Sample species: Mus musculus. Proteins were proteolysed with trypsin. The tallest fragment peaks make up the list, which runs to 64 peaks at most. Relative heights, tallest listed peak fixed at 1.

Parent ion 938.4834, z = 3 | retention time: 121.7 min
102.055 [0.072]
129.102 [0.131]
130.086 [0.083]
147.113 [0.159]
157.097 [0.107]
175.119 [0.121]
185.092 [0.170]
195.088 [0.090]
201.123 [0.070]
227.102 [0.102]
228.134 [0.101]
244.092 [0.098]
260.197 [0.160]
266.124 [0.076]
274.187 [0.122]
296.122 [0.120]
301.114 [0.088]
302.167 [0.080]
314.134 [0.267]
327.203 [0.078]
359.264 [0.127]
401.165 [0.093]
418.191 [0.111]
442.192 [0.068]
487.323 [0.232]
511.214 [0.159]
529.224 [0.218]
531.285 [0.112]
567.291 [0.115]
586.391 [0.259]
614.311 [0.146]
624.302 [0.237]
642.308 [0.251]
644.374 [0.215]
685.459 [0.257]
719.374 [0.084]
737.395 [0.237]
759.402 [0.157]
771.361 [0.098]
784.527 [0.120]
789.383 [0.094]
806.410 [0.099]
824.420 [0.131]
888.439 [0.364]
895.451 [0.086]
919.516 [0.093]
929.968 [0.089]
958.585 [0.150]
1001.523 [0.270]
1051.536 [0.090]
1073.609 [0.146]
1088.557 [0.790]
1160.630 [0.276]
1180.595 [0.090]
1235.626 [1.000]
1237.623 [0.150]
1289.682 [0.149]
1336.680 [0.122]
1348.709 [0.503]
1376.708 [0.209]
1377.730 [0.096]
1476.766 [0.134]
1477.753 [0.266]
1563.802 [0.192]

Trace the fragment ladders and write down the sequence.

Converting the precursor at m/z 938.4834 (3+) to neutral mass gives 2812.428 Da.

Starting from water plus a proton (19.018), the y series reads from the C-terminus:
y1 147.113: +128.095 = K
y2 260.197: +113.084 = L/I
y3 359.264: +99.067 = V
y4 487.323: +128.059 = Q
y5 586.391: +99.068 = V
y6 685.459: +99.068 = V
y7 784.527: +99.068 = V
y ion 958.585: +174.058 = maybe S + S
y ion 1073.609: +115.024 = D
y ion 1160.630: +87.021 = S
y ion 1289.682: +129.052 = E
y ion 1376.708: +87.026 = S
y ion 1477.753: +101.045 = T
The last y ion falls 1335.68 short of MH+, which corresponds to a gap, not read here

Reading from the N-terminal end, the b series starts at a proton (1.007):
b2 195.088: +194.081 = a mass that would fit G + H
b3 266.124: +71.036 = A
b ion 567.291: +301.167 = a gap, not read here
b ion 624.302: +57.011 = G
b ion 737.395: +113.093 = L/I
b ion 824.420: +87.025 = S
b ion 1051.536: +227.116 = a mass that would fit L/I + N, or Q + V
b ion 1180.595: +129.059 = E
b ion 1237.623: +57.028 = G
b ion 1336.680: +99.057 = V

These singly charged ions give only part of the sequence: [194.081]A[301.167]GLS[227.116]EGVTSESD[174.058]VVVQVLK. L = Leu or Ile.

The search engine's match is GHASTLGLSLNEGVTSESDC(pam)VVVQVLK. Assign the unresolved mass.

The gap of 194.081 is GH, calculated 194.080.
The gap of 301.167 is STL, calculated 301.164.
The gap of 227.116 is LN, calculated 227.127.
The gap of 174.058 is C(pam), calculated 174.046.
Peptide mass: 2812.428 Da (calculated).

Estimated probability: 90%
Ion assignments: 102.055 (imm. E) | 129.102 (y_1-H2O) | 130.086 (y_1-NH3) | 147.113 (y_1) | 195.088 (b_2) | 260.197 (y_2) | 266.124 (b_3) | 301.114 (internal NEG) | 327.203 (internal VVQ) | 359.264 (y_3) | 487.323 (y_4) | 567.291 (b_6) | 586.391 (y_5) | 624.302 (b_7) | 685.459 (y_6) | 719.374 (b_15++) | 737.395 (b_8) | 784.527 (y_7) | 806.410 (b_9-H2O) | 824.420 (b_9) | 929.968 (y_17-H2O++) | 958.585 (y_8) | 1051.536 (b_11) | 1073.609 (y_9) | 1160.630 (y_10) | 1180.595 (b_12) | 1237.623 (b_13) | 1289.682 (y_11) | 1336.680 (b_14) | 1376.708 (y_12) | 1477.753 (y_13)